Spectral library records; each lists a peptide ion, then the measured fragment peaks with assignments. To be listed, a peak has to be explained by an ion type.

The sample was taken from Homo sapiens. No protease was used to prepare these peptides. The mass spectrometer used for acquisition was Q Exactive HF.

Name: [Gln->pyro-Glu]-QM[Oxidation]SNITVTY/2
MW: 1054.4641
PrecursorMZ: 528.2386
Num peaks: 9
74.060 998 immonium T
86.097 420 immonium L/I
136.076 788 immonium Y
182.081 999 y1
259.074 512 b2
283.128 419 y2
346.104 282 b3
460.147 216 b4
573.237 285 b5
Estimated confidence: 0.99